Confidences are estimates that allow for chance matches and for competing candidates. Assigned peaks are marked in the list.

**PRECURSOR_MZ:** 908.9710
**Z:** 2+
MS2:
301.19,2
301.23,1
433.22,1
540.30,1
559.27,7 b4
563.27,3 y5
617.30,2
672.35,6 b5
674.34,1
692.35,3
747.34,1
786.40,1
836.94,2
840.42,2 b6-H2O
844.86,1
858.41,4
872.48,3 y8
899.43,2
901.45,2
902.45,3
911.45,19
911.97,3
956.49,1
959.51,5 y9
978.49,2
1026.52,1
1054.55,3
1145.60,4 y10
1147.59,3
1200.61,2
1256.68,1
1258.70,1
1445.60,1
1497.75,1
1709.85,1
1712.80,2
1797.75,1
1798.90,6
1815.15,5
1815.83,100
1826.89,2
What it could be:
* SEQK[+86.0368]IWSPLVTEEGK | low, 40%
* another sequence or form | low, 60%
Precursor neutral mass: 1815.927 Da

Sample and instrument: The material is from Mus musculus. Experimental condition: material: kidney. Protein digestion was performed with trypsin. Source instrument: timsTOF Pro. The software merged each recognised isotope cluster into one peak at charge 1.